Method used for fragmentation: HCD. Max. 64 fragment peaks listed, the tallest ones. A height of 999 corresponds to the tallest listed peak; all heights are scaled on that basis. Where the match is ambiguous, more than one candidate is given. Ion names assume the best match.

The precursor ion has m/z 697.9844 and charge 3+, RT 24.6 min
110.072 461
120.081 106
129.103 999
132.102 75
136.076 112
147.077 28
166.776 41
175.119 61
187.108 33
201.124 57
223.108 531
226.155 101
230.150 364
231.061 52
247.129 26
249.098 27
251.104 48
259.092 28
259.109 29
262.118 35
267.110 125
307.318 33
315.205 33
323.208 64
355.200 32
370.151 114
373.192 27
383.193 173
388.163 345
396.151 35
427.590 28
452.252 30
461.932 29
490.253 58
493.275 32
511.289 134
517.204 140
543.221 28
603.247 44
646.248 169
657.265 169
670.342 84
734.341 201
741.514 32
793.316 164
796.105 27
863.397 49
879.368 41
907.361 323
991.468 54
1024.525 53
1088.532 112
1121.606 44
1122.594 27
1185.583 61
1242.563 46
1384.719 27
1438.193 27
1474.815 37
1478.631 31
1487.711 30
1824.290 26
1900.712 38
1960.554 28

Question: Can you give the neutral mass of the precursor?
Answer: The m/z less the proton mass (1.00728), all multiplied by 3, is 2090.931 Da.

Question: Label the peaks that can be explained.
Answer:
m/z 132.10: y1
m/z 247.13: y2
m/z 490.25: y4
m/z 734.34: y6
m/z 1088.53: y9
m/z 1185.58: y10
m/z 251.10: b2
m/z 388.16: b3
m/z 517.20: b4
m/z 259.11: b4++
m/z 646.25: b5
m/z 793.32: b6
m/z 907.36: b7
m/z 670.34: y6-CH4SO
m/z 370.15: b3-H2O
m/z 223.11: a2
m/z 879.37: a7
m/z 226.16: PK internal
m/z 231.06: DD internal
m/z 249.10: HE-H2O internal
m/z 259.09: EE internal
m/z 262.12: FN internal
m/z 267.11: HE internal
m/z 323.21: PPK internal
m/z 355.20: PKE internal
m/z 373.19: PM[+15.9949]K internal
m/z 396.15: HEE internal
m/z 452.25: PPKE internal
m/z 543.22: HEEF internal
m/z 603.25: PM[+15.9949]KDD internal
m/z 110.07: imm(H)
m/z 120.08: imm(F)
m/z 136.08: imm(Y)

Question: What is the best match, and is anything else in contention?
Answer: SYHEEFNPPKEPM[+15.9949]KDDI (firm, 99%)

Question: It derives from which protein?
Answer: Adenylate kinase 2, mitochondrial (AK2, P54819), residues 151 to 167.

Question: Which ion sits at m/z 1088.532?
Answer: For m/z 1088.532, the assignment is y9: the last 9 residues (PKEPMKDDI), charge 1+.

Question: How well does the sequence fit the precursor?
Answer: The expected m/z is 697.9825, making the error +2.8 ppm.

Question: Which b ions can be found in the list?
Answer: b2, b3, b4, b5, b6 and b7.